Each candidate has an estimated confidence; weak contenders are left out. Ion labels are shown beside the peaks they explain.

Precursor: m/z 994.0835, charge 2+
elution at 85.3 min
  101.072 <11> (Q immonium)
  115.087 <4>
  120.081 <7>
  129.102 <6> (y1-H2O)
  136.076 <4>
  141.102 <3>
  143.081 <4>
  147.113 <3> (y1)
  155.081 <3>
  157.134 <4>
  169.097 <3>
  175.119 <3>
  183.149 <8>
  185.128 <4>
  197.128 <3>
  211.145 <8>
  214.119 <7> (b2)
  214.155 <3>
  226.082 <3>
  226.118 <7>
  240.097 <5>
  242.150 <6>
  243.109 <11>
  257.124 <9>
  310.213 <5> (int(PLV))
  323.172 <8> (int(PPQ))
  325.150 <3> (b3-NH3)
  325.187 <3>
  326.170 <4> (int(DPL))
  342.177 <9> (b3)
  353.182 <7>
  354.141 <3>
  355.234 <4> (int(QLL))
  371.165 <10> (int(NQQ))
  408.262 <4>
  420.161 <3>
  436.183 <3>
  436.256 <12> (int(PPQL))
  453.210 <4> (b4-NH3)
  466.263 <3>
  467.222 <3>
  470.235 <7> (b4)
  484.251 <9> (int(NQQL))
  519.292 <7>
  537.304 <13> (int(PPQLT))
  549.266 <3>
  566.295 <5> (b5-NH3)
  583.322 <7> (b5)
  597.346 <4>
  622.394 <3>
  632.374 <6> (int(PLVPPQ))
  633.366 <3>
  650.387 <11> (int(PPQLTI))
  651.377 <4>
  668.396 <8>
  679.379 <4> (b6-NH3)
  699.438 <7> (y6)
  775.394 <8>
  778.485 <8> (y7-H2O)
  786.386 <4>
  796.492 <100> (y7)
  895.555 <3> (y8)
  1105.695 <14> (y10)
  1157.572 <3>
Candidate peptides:
- VNQQLLADPLVPPQLTIK - 99%
Formula: C91H155N23O26 | Calculated monoisotopic mass: 1986.1514 Da | Precursor error: +0.5 ppm | Matched intensity: 61% | Bond coverage: 9 of 17 | From protein: NADH-ubiquinone oxidoreductase 75 kDa subunit, mitochondrial (NDUFS1, P28331) | Taxon: Homo sapiens | Precursor neutral mass: 1986.152 Da | Residues whose order the peaks leave open: V1-N2, L6-D8, P9-L10, P13-I17

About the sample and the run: The sample under study is from Homo sapiens. Experimental condition: material: primary macrophages; treatment: uninfected; time: 6 h; extract: phosphopeptide enrichment (iron affinity); method: Q Exactive positive DDA top10 HCD, 110 min gradient. The peptide ions were fragmented by HCD.